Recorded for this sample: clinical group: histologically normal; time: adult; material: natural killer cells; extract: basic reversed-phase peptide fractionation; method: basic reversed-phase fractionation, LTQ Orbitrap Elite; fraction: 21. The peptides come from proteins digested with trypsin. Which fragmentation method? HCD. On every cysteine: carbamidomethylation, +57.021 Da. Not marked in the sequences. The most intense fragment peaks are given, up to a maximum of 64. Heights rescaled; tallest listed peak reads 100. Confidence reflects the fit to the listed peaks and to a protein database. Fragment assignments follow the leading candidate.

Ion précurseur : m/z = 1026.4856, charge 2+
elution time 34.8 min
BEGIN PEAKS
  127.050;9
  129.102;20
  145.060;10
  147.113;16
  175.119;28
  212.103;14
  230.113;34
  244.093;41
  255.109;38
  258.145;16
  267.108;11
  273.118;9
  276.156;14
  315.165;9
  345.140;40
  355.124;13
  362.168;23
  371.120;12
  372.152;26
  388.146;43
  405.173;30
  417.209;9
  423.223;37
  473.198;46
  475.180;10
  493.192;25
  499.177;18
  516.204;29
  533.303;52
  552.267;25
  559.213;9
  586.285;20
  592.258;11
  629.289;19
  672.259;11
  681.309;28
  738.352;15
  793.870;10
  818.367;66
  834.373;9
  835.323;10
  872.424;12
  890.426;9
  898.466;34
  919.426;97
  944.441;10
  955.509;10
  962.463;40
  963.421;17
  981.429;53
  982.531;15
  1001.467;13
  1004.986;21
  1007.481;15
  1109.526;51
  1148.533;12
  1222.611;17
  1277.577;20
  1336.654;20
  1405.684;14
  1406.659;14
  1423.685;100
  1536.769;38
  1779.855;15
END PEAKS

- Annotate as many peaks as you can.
  147.113 y1 +K, 276.156 y2 +E, 423.223 y3 +F, 552.267 y4 +E, 681.309 y5 +E, 818.367 y6 +H, 981.429 y7 +Y, 1109.526 y8 +K, 1222.611 y9 +I, 1336.654 y10 +N, 1423.685 y11 +S, 1536.769 y12 +I, 1779.855 y14 +DQ, 890.426 y14²⁺, 145.060 b1 +(carb)-T, 273.118 b2 +Q, 388.146 b3 +D, 516.204 b4 +Q, 629.289 b5 +I, 129.102 y1-H2O, 258.145 y2-H2O, 963.421 y7-H2O, 1405.684 y11-H2O, 1406.659 y11-NH3, 255.109 b2-H2O, 371.120 b3-NH3, 499.177 b4-NH3, 244.093 int. QD, 267.108 int. HE, 315.165 int. ISN, 372.152 int. QDQ, 559.213 int. YHEE

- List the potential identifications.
  (carb)-TQDQISNIKYHEEFEK
Confidence: 99%

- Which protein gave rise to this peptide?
  LIM and SH3 domain protein 1 (LASP1, Q14847), residues 113 to 128.

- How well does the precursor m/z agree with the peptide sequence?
  theoretical_mz=1026.4871; error=-1.4 ppm.

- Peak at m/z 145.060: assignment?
  That's b1 at m/z 145.060, in other words the first residue (T), charge 1+.